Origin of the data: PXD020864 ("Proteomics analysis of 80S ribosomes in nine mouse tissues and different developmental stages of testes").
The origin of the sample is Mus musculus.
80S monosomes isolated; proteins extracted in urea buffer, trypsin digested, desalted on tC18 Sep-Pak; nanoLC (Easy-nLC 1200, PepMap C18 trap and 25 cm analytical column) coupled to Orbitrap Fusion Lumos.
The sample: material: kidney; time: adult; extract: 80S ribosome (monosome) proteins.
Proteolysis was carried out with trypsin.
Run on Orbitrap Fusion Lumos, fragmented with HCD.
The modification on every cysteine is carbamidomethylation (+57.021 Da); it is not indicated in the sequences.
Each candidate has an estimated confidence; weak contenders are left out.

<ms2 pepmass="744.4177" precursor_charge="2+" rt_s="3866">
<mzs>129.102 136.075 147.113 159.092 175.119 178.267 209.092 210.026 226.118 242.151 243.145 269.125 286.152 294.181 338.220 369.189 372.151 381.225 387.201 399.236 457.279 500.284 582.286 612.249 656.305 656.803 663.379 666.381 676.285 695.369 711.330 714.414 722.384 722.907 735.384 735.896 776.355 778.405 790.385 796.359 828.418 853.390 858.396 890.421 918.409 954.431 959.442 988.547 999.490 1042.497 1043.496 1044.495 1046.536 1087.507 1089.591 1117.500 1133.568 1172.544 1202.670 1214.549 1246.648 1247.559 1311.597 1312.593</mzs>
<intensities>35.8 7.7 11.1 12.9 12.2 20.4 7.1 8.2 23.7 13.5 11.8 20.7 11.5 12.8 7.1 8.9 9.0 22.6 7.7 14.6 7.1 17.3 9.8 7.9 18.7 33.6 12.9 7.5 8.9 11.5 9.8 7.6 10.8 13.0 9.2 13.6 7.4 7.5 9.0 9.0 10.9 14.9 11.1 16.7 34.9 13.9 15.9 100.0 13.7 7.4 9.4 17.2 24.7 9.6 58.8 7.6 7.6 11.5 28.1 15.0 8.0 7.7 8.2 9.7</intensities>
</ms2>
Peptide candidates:
  [Carbamyl]-NKLTPLDQQLFK (confidence 0.70)
  NK[Carbamyl]LTPLDQQLFK (confidence 0.20)
Source protein: Glycine N-acyltransferase-like protein Keg1 (Keg1, Q9DCY0); Residues: 157-168; Protein's organism: Mus musculus; Observed mass: 1486.821 Da
Annotation under the best match:
y1: 147.113
y2: 294.181
y5: 663.379
y6: 778.405
y8: 988.547
y9: 1089.591
y10: 1202.670
b2: 286.152
b3: 399.236
b4: 500.284
y1-H2O: 129.102
b2-NH3: 269.125
b3-H2O: 381.225
precursor-NH3++: 735.896
int. DQQ: 372.151
int. PLDQQ: 582.286
int. PLDQQL: 695.369